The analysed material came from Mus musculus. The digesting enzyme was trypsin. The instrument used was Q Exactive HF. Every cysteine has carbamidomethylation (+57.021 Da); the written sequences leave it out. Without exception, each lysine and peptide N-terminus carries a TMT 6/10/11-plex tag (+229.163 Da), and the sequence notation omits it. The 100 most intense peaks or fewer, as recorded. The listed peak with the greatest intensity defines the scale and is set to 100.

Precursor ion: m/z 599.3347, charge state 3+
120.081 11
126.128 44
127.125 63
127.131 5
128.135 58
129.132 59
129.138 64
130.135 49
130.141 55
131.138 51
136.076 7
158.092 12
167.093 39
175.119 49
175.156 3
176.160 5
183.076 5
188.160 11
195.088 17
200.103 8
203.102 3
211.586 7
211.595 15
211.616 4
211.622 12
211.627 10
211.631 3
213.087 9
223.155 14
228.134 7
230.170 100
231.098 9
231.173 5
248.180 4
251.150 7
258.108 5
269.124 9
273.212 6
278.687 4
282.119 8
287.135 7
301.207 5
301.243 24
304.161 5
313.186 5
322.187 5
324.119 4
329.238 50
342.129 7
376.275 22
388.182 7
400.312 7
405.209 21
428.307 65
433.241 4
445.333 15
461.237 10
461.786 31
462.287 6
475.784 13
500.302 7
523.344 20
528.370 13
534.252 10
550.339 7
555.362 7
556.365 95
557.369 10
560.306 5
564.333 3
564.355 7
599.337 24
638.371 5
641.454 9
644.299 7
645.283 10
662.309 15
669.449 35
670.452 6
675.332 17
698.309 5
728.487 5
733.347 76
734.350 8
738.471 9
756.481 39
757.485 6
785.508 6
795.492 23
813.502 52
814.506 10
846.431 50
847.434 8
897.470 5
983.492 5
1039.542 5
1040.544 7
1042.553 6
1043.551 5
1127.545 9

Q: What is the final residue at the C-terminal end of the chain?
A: Arginine, symbol R.

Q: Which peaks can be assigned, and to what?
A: cleaved tag 230.17; b(3) 556.37; y(6) 733.35; b(2) 428.31; reporter ion 129.14; reporter ion 127.13; reporter ion 129.13; reporter ion 128.14; reporter ion 130.14; b(6) 813.50; reporter ion 131.14; b(1) 329.24; y(7) 846.43; reporter ion 130.14; y(1) 175.12; reporter ion 126.13; b(5) 756.48; int GH-CO 167.09; b(4) 669.45; parent+++ 599.34; a(1) 301.24; b(6)-H2O 795.49; y(3) 405.21; int GH 195.09; y(5) 662.31; int HL-CO 223.16; b(7)++ 475.78; a(3) 528.37; y(1)-NH3 158.09; b(3) isotope 557.37; y(4) 534.25; y(5)-NH3 645.28; b(6) isotope 814.51; a(4) 641.45; b(5)-H2O 738.47; y(10) 1127.55; int ET 231.10; int ET-H2O 213.09; int AQ 200.10; int SGH 282.12; y(6) isotope 734.35; y(7) isotope 847.43; a(2) 400.31; int VQ 228.13; y(2)-NH3 287.14; int HL 251.15; y(5)-H2O 644.30; y(3)-NH3 388.18; b(5) isotope 757.49; b(4) isotope 670.45; a(6) 785.51; y(8) 983.49; int QE 258.11; a(5) 728.49; reporter ion 127.13; y(2) 304.16; cleaved tag isotope 231.17; int HLA 322.19; int LAQ 313.19; int ET-CO 203.10

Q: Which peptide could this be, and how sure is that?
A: VVQLSGHLAQETER
Match probability: 0.99
Next best: -

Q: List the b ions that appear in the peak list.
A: b1, b2, b3, b4, b5, b6 and b7.

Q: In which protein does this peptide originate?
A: Apolipoprotein A-IV (Apoa4, P06728), residues 84 to 97.